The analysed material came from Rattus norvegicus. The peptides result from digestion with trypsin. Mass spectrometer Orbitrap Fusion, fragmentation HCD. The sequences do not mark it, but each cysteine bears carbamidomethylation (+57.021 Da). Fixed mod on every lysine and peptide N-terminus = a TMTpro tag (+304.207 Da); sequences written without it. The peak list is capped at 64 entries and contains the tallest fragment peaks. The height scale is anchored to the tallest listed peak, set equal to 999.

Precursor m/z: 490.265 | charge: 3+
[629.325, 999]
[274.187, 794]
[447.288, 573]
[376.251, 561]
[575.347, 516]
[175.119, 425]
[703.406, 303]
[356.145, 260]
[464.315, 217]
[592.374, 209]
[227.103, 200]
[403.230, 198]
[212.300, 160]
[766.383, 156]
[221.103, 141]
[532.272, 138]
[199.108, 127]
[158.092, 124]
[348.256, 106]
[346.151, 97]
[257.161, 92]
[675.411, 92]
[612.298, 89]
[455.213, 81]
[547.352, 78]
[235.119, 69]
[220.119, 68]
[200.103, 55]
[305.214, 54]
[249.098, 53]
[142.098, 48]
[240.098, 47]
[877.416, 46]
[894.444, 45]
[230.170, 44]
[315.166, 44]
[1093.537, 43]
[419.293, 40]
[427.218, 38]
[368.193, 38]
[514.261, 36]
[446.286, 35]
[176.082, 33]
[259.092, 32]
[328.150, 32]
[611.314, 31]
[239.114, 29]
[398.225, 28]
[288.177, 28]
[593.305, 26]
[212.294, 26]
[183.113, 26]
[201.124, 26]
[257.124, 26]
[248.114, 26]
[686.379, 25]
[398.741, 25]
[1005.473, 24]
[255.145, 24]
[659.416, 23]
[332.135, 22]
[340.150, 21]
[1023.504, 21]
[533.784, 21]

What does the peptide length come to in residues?
10 residues long.

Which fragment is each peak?
y1 (175.119), y2 (274.187), y3 (403.230), y4 (532.272), y5 (629.325), y5++ (315.166), y6 (766.383), y7 (894.444), y9 (1093.537), b1 (376.251), b2 (447.288), b3 (575.347), b4 (703.406), b7++ (533.784), y1-NH3 (158.092), y2-NH3 (257.161), y4-H2O (514.261), y5-H2O (611.314), y5-NH3 (612.298), y7-NH3 (877.416), y8-NH3 (1005.473), b4-NH3 (686.379), a1 (348.256), a2 (419.293), a3 (547.352), a4 (675.411), int(PE-CO) (199.108), int(AQ) (200.103), int(PE) (227.103), int(HP) (235.119), int(QQ) (257.124), int(EE) (259.092), int(PEE) (356.145), int(PEEV) (455.213), whole tag (305.214)

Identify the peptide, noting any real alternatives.
AAQQHPEEVR
Conf.: 99%

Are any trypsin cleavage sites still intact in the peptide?
None were missed.